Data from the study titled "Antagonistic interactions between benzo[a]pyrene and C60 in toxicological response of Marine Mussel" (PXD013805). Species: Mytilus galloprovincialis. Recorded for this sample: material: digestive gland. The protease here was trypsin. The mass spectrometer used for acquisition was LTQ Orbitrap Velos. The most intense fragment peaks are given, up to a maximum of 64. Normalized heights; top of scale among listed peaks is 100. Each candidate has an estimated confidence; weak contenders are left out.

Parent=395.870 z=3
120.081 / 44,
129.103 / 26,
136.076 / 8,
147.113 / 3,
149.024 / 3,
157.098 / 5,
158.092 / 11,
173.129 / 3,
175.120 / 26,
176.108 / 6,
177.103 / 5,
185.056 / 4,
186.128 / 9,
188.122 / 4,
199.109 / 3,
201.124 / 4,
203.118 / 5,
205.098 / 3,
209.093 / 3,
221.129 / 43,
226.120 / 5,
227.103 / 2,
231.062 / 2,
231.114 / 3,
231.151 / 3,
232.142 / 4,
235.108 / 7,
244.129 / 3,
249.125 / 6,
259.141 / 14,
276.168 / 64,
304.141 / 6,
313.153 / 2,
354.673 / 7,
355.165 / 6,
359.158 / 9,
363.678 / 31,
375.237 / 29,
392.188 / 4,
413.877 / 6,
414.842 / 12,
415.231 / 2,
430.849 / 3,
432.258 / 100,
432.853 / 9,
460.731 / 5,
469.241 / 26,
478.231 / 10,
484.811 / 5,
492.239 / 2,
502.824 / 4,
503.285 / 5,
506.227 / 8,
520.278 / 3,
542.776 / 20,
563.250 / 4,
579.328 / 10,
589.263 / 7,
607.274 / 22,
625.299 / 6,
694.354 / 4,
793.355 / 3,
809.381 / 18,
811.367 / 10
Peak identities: 175.12 -> y1 +R; 276.17 -> y2 +T; 375.24 -> y3 +V; 188.12 -> y3++; 432.26 -> y4 +G; 579.33 -> y5 +F; 694.35 -> y6 +D; 809.38 -> y7 +D; 469.24 -> y8++ +K; 542.78 -> y9++ +F; 249.13 -> b2 +TF; 607.27 -> b5 +KDD; 304.14 -> b5++; 811.37 -> b7 +FG; 158.09 -> y1-NH3; 259.14 -> y2-NH3; 415.23 -> y4-NH3; 460.73 -> y8-NH3++; 231.11 -> b2-H2O; 589.26 -> b5-H2O; 793.36 -> b7-H2O; 221.13 -> a2; 129.10 -> internal-GV-CO; 157.10 -> internal-GV; 173.13 -> internal-VT-CO; 177.10 -> internal-FG-CO; 201.12 -> internal-VT; 205.10 -> internal-FG; 231.06 -> internal-DD; 244.13 -> internal-KD; 359.16 -> internal-KDD; 506.23 -> internal-FKDD; 120.08 -> immonium F
Plausible peptides: {"TFKDDFGVTR": 0.99}
Chemical formula: C53H80N14O17
Calculated mass: 1184.5826 Da
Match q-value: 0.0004
Precursor neutral mass: 1184.588 Da